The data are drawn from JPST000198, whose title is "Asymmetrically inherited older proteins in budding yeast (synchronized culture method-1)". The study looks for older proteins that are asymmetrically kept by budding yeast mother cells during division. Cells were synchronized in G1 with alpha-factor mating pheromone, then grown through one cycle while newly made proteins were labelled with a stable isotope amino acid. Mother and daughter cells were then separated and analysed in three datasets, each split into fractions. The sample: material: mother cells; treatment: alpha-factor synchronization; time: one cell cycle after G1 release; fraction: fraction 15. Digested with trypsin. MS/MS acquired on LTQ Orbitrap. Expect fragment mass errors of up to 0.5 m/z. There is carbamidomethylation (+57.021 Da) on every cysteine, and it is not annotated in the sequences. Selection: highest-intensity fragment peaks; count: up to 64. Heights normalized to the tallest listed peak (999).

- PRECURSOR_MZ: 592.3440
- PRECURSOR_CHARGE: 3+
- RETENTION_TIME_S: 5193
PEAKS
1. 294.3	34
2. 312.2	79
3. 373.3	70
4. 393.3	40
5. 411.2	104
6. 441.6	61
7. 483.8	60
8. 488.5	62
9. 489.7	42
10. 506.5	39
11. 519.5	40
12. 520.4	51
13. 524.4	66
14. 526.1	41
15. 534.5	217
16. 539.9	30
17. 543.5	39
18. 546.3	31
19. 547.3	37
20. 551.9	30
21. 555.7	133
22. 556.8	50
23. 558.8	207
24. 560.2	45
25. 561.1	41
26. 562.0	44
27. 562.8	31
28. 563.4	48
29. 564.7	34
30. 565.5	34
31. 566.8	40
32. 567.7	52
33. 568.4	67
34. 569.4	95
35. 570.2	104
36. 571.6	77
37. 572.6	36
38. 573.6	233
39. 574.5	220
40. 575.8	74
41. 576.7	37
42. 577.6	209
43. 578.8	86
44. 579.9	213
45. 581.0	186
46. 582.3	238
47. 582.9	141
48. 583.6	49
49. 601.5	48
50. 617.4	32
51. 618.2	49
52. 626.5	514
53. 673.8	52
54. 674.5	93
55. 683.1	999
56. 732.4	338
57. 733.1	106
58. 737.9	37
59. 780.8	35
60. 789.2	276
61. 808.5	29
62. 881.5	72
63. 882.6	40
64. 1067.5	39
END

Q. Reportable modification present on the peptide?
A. No reportable modification.

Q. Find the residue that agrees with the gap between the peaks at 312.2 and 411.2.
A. The gap equals 99.0 and corresponds to valine (V), which has a residue mass of 99.1.

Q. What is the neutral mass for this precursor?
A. 1774.010 Da, obtained as 3 × (m/z − 1.00728).

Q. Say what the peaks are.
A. 373.3 (y(3) +VVR), 483.8 (y(8)++), 1067.5 (y(9) +T), 534.5 (y(9)++), 626.5 (y(11)++ +AI), 683.1 (y(12)++ +L), 732.4 (y(13)++ +V), 789.2 (y(14)++ +L), 558.8 (y(15)+++ +P), 312.2 (b(3) +TPL), 411.2 (b(4) +V), 524.4 (b(5) +L), 393.3 (b(4)-H2O), 582.3 (y(10)-NH3++ or y(10)-H2O++)

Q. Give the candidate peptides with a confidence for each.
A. {"TPLVLAITNNHIDVVR": "99%"}

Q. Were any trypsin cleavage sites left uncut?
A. None.

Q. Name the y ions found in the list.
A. y3, y8, y9, y11, y12, y13, y14 and y15.

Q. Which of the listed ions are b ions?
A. b3, b4 and b5.